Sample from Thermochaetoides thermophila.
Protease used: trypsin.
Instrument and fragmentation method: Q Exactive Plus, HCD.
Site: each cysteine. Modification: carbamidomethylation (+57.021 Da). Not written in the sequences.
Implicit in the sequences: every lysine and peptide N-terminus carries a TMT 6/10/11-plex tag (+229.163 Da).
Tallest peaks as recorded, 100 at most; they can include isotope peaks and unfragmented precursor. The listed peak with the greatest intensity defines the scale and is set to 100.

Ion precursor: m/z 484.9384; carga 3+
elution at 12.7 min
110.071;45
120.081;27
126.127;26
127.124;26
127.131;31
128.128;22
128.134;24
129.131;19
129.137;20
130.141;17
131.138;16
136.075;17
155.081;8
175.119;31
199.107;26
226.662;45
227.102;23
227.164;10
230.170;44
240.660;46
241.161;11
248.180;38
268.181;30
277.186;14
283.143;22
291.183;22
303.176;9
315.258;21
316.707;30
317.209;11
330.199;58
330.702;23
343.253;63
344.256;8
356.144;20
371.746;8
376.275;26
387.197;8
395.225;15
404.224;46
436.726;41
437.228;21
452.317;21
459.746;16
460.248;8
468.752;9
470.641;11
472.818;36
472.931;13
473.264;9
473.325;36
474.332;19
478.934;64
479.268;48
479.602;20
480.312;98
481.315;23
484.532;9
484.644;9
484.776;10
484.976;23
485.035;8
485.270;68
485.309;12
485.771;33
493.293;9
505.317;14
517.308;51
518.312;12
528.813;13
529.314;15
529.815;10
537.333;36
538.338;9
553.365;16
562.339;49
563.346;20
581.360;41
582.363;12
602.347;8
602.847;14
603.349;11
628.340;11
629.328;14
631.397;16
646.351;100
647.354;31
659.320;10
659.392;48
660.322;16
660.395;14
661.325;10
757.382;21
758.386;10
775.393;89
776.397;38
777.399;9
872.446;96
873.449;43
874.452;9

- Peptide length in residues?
  Peptide length = 10 residues.

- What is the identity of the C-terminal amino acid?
  That is arginine (R).

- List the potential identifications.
  LHTPEEITQR
Confidence in the match: 0.99

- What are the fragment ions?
  175.119 = y1; 303.176 = y2; 404.224 = y3; 517.308 = y4; 646.351 = y5; 775.393 = y6; 872.446 = y7; 436.726 = y7(2+); 343.253 = b1; 480.312 = b2; 240.660 = b2(2+); 581.360 = b3; 291.183 = b3(2+); 468.752 = b6(2+); 387.197 = y3-NH3; 628.340 = y5-H2O; 629.328 = y5-NH3; 757.382 = y6-H2O; 395.225 = b5-H2O(2+); 459.746 = b6-H2O(2+); 315.258 = a1; 452.317 = a2; 553.365 = a3; 478.934 = precursor-H2O(3+); 199.107 = internal TP; 227.102 = internal PE; 356.144 = internal PEE; 110.071 = immonium H; 230.170 = intact tag; 126.127 = tag reporter; 127.124 = tag reporter; 127.131 = tag reporter; 128.128 = tag reporter; 128.134 = tag reporter; 129.131 = tag reporter; 129.137 = tag reporter; 130.141 = tag reporter; 131.138 = tag reporter; 241.161 = b2(2+) isotope; 344.256 = b1 isotope; 437.228 = y7(2+) isotope; 460.248 = b6-H2O(2+) isotope; 479.268 = precursor-H2O(3+) isotope; 479.602 = precursor-H2O(3+) 2nd isotope; 481.315 = b2 isotope; 518.312 = y4 isotope; 582.363 = b3 isotope; 647.354 = y5 isotope; 758.386 = y6-H2O isotope; 776.397 = y6 isotope; 777.399 = y6 2nd isotope; 873.449 = y7 isotope; 874.452 = y7 2nd isotope